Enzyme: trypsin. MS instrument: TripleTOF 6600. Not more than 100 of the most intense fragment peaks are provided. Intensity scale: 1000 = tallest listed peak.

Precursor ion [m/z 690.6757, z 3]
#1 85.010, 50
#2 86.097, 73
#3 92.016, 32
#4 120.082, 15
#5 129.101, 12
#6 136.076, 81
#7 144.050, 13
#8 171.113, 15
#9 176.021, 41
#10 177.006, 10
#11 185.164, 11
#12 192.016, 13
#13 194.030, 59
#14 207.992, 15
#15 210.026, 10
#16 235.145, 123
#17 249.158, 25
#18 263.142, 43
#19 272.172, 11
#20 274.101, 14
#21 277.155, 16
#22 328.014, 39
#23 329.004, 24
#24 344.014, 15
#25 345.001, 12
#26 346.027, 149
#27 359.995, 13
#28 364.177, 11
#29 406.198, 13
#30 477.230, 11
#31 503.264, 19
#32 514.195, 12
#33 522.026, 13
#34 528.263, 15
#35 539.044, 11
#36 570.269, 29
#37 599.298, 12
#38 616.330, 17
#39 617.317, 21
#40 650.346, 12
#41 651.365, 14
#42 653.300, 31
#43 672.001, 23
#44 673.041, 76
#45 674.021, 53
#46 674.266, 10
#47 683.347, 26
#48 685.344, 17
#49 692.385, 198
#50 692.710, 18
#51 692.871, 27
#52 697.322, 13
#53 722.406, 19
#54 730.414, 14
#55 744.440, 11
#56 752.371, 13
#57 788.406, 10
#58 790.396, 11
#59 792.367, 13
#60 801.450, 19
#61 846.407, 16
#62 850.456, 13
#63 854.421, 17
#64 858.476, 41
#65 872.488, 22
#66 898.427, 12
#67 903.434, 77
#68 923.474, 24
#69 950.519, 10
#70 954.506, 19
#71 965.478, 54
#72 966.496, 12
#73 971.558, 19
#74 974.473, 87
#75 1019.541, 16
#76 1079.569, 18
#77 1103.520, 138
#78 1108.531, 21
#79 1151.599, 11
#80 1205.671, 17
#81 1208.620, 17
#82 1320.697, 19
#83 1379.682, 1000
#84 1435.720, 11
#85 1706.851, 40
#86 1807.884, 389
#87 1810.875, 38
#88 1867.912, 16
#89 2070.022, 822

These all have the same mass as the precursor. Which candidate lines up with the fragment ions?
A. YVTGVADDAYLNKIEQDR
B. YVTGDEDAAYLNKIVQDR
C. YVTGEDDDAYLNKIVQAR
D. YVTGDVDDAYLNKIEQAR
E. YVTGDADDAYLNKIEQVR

YVTGDVDDAYLNKIEQAR, option D. For the b and y ions, the match counts are 3 for A, 4 for B, 3 for C, 11 for D and 3 for E.

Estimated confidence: secure
Labelled peaks: imm L/I (86.097) | imm Y (136.076) | a2+ (235.145) | b2+ (263.142) | y4+ (503.264) | y5+ (616.330) | y6+ (744.440) | y7+ (858.476) | y8+ (971.558) | y10+ (1205.671) | y11+ (1320.697) | y12+ (1435.720) | y15+ (1706.851) | y16+ (1807.884) | parent+ (2070.022)
Likely co-fragmented peptide: LYEAGYITYMR (2+), giving b2+ (277.155) | b3+ (406.198) | y4+ (570.269) | b6+ (697.322) | y9+ (1103.520)